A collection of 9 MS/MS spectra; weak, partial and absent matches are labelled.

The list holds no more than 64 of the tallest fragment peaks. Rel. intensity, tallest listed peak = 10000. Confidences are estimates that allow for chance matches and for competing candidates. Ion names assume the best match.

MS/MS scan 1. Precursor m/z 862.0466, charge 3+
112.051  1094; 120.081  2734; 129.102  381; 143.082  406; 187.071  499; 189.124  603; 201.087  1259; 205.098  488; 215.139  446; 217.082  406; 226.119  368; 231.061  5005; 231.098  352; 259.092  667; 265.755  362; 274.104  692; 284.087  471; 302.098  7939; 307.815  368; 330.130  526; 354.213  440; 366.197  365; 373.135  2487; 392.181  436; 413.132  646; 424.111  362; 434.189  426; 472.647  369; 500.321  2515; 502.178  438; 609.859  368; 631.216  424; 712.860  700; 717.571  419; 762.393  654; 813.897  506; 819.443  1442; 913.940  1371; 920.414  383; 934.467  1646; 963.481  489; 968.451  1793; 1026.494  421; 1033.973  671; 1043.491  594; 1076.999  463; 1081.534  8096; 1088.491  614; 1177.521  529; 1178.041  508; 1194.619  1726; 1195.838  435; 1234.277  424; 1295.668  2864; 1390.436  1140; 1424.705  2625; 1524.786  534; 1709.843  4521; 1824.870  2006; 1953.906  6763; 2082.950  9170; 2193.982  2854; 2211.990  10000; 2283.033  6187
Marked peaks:
y4	500.321
y7 +TMS	819.443
y8 +D	934.467
y9 +F	1081.534
y10 +I	1194.619
y11 +T	1295.668
y12 +E	1424.705
y12(2+)	712.860
y13(2+) +V	762.393
y15 +GE	1709.843
y16 +D	1824.870
y17 +E	1953.906
y18 +E	2082.950
y19 +E	2211.990
y20 +A	2283.033
b2 +DD	231.061
b3 +A	302.098
b4 +A	373.135
b5 +E	502.178
b6 +E	631.216
y1-18	129.102
y17-18(2+)	968.451
y19-18	2193.982
b3-18	284.087
a3	274.104
int(AA)	143.082
int(DA)	187.071
int(AE)	201.087
int(TI)	215.139
int(DT)	217.082
int(PQ)	226.119
int(ET)	231.098
int(EE)	259.092
int(AEE)	330.130
int(PQK)	354.213
immonium F	120.081
Call: DDAAEEEDGEVETIFDTMSPQKK (high, 99%)
Molecular formula: C107H166N26O46S | Residues the ladder does not order: G9-E10, T17-S19, P20-K23

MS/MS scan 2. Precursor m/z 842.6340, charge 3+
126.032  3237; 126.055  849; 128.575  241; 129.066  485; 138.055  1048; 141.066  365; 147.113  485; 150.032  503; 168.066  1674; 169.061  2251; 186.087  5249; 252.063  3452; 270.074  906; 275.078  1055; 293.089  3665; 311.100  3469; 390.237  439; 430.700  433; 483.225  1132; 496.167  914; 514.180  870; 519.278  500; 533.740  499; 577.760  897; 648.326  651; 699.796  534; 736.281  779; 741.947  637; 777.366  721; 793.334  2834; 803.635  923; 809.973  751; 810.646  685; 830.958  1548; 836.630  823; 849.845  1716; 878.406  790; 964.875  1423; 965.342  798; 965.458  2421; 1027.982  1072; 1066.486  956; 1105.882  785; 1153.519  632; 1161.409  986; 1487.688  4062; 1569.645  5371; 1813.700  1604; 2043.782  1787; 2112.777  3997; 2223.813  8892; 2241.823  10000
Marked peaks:
y1 +K	147.113
y3 +KD	390.237
y4 +E	519.278
y5 +E	648.326
y6 +E	777.366
y7 +T	878.406
y8 +S	965.458
y8(2+)	483.225
y9 +T	1066.486
y9(2+)	533.740
y10 +S	1153.519
y14	1569.645
y15(2+) +E	849.845
y16 +D	1813.700
y17(2+) +D	964.875
y18 +D	2043.782
y19(2+) +S(ph)	1105.882
b2 +GQ	186.087
y7-18(2+)	430.700
y19-98	2112.777
y20-98	2241.823
y20-18(2+)	1161.409
b2-17	169.061
precursor-17(3+)	836.630
Call: GQES(ph)DDDEGDEDSTSTEEEKDK via the M+1 peak (high, 99%)
Molecular formula: C92H142N25O56P | Residues the ladder does not order: G1-Q2, G9-D12, K20-D21

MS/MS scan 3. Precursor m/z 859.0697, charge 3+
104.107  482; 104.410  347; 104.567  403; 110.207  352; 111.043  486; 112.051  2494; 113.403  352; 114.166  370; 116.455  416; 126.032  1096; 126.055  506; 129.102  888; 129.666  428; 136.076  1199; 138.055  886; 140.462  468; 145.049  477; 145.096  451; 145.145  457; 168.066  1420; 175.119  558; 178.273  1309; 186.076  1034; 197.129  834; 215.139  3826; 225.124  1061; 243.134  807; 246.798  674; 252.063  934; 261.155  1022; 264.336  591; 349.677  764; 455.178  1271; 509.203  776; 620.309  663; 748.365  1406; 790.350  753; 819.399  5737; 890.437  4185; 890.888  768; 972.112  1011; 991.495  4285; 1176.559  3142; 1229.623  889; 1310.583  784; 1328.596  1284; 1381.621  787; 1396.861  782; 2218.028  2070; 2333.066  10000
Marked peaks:
y2 +NK	261.155
y5 +MDL	620.309
y6 +Q	748.365
y7 +A	819.399
y8 +A	890.437
y9 +T	991.495
y12 +GGA	1176.559
y21	2218.028
y22 +D	2333.066
b2 +EL	243.134
b11	1328.596
y1-18	129.102
b2-18	225.124
b4-18	455.178
b11-18	1310.583
b12-18	1381.621
a2	215.139
Call: ELDDLNDRLDEAGGATAAQMDLNK (fairly high, 90%)
Molecular formula: C104H171N31O43S | Residues the ladder does not order: E1-L2, D4-E11, G13-A15, M20-L22, N23-K24

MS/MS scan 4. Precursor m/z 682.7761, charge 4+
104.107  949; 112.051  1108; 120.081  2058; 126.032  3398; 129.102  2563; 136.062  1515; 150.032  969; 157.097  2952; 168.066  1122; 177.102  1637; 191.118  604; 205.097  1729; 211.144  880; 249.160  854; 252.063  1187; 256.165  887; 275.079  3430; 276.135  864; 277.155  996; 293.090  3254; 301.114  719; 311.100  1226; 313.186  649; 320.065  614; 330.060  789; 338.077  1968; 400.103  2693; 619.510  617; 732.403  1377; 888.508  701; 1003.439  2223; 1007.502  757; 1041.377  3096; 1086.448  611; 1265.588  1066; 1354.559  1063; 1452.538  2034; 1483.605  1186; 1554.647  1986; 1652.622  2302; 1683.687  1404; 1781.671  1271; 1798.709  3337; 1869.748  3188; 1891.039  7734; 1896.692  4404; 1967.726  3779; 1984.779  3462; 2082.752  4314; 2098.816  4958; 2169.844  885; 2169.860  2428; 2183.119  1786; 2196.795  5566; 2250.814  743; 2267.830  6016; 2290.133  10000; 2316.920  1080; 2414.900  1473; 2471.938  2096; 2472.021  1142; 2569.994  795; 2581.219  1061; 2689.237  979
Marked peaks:
y12	1452.538
y14 +AE	1652.622
y15 +E	1781.671
y16 +D	1896.692
y17 +A	1967.726
y18 +D	2082.752
y19 +N	2196.795
y20 +A	2267.830
y21 +F	2414.900
y22 +G	2471.938
b2 +GV	157.097
b3 +V	256.165
b4 +G	313.186
y4-18(2+)	276.135
y12-98	1354.559
y13-98	1483.605
y14-98	1554.647
y15-98	1683.687
y16-98	1798.709
y17-98	1869.748
y18-98	1984.779
y19-98	2098.816
y20-98	2169.860
y20-17	2250.814
y21-98	2316.920
a2	129.102
int(GF-28)	177.102
int(GF)	205.097
int(AND)	301.114
immonium F	120.081
Call: GVVGFANDADEAEGEKGDS(ph)DDEHQR via the M+1 peak (high, 99%)
Molecular formula: C106H160N33O50P | Protein's organism: Exaiptasia diaphana | Residues the ladder does not order: G1-V2, A12-E13, G14-R25

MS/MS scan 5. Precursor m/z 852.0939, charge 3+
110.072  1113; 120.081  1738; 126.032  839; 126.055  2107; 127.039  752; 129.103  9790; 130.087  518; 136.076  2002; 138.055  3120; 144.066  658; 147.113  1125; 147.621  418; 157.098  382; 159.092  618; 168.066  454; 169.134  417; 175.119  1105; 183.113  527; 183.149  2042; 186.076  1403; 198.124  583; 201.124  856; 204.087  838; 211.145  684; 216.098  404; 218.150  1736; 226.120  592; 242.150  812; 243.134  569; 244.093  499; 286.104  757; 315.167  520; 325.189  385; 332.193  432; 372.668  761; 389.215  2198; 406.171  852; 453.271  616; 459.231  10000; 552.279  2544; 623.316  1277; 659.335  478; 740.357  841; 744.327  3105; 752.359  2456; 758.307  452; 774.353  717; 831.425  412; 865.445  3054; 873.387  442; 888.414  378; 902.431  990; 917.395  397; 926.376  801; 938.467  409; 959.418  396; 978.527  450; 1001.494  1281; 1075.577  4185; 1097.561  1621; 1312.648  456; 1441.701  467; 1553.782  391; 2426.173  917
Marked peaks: no ion series assigned
Call: none found

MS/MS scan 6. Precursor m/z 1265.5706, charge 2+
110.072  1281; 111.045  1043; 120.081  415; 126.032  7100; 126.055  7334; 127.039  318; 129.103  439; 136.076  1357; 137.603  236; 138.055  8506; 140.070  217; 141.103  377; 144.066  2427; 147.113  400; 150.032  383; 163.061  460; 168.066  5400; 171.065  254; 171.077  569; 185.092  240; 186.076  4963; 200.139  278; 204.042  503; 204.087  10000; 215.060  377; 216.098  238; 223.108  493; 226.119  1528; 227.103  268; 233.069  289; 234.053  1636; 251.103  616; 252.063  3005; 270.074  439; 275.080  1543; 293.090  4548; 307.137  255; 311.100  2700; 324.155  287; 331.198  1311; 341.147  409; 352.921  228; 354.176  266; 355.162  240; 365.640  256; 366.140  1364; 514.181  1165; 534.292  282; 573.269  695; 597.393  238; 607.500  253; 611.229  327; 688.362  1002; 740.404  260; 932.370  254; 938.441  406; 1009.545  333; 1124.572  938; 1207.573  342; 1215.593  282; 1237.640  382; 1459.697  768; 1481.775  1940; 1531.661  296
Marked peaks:
y1 +K	147.113
y6	688.362
y9 +AHI	1009.545
y10 +D	1124.572
y13 +PFI	1481.775
y1-18	129.103
immonium H	110.072
immonium F	120.081
immonium Y	136.076
Call: S(ph)YATSVEDDPFIDAHIANELNK via the M+1 peak (low, 45%); alternatively SYAT(ph)SVEDDPFIDAHIANELNK via the M+1 peak (very low, 10%)

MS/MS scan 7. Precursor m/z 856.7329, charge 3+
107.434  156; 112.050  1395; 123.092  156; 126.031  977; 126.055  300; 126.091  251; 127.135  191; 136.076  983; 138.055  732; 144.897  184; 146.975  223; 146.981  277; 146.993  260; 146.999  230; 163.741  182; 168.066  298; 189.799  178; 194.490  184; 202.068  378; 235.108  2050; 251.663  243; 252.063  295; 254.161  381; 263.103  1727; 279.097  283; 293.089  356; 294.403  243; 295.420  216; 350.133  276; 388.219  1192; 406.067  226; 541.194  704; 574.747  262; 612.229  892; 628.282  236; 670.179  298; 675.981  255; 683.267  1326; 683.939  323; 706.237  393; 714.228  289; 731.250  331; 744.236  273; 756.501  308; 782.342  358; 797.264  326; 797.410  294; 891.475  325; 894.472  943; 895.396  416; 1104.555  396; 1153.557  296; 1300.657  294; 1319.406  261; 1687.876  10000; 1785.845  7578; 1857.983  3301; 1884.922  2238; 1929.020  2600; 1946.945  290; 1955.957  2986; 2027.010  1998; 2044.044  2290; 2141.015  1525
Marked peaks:
y4	388.219
y9	895.396
y17	1785.845
y18 +V	1884.922
y19 +A	1955.957
y20 +A	2027.010
b2 +DF	263.103
b4 +YD	541.194
b5 +A	612.229
b6 +A	683.267
b7 +V	782.342
y9-98	797.410
y17-98	1687.876
y19-98	1857.983
y20-98	1929.020
y21-98	2044.044
a2	235.108
int(PR)	254.161
int(YD)	279.097
int(YDA)	350.133
immonium Y	136.076
Call: DFYDAAVPRPPQTVDSGPVS(ph)PSGK via the M+1 peak (medium, 70%); alternatively DFYDAAVPRPPQTVDS(ph)GPVSPSGK via the M+1 peak (very low, 15%)

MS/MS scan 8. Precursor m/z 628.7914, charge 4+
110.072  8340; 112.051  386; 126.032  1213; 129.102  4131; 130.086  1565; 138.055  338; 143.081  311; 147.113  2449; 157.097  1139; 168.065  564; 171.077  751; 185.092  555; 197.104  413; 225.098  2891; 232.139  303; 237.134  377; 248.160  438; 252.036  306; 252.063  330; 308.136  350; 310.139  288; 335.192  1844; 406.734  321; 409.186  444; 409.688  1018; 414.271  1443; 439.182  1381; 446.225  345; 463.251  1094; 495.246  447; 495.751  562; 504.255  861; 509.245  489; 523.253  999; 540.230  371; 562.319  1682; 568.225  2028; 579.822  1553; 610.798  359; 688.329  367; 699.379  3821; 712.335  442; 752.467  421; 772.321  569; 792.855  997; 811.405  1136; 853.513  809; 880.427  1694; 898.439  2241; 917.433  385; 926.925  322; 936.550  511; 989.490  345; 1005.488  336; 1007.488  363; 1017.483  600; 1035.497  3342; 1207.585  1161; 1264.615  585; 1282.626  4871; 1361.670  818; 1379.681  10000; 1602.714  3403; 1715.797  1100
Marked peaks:
y1 +K	147.113
y2 +T	248.160
y3 +S	335.192
y4 +Q	463.251
y5 +V	562.319
y6 +H	699.379
y7(2+) +I	406.734
y11	1282.626
y12 +P	1379.681
b2 +SP	185.092
y1-18	129.102
y1-17	130.086
y4-17	446.225
y11-18	1264.615
y12-18	1361.670
b7-98	712.335
b8-98	811.405
b9-98	898.439
b10-98	1035.497
b15-98	1602.714
b16-98	1715.797
b17-98(2+)	926.925
a2	157.097
int(SH-28)	197.104
int(SH)	225.098
int(HV)	237.134
int(PPD)	310.139
int(PPDE)	439.182
int(PPDEE)	568.225
immonium H	110.072
Call: SPTNRSS(ph)VSHPPDEEIHVQSTK (very low, 35%); alternatively SPTNRS(ph)SVSHPPDEEIHVQSTK (very low, 30%); alternatively SPT(ph)NRSSVSHPPDEEIHVQSTK (very low, 20%); alternatively SPTNRSSVS(ph)HPPDEEIHVQSTK (very low, 5%)
Protein's organism: Exaiptasia diaphana

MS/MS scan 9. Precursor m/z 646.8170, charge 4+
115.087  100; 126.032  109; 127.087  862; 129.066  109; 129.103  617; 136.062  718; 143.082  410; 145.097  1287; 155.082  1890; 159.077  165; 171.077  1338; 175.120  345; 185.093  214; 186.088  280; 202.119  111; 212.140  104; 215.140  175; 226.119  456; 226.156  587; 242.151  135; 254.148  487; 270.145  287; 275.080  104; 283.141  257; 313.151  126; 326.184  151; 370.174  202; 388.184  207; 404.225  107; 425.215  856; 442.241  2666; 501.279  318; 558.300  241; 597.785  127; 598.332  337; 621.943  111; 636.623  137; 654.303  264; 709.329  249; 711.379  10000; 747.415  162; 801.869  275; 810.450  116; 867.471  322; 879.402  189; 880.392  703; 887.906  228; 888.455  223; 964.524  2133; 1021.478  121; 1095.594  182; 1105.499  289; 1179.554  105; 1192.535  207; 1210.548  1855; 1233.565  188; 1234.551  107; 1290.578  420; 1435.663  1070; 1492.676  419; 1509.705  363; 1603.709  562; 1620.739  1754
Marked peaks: no ion series assigned
Call: no peptide assigned

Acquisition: The sample analysed here came from Exaiptasia diaphana. Urea lysis, FASP trypsin/Lys-C digestion, high pH reversed-phase fractionation, TiO2 phosphopeptide enrichment, nanoLC on C18 with Q Exactive HF (DDA) or Orbitrap Fusion Lumos (DIA). Digestion was done with trypsin. Where isotope peaks gave a fragment's charge, it was converted to its singly charged m/z.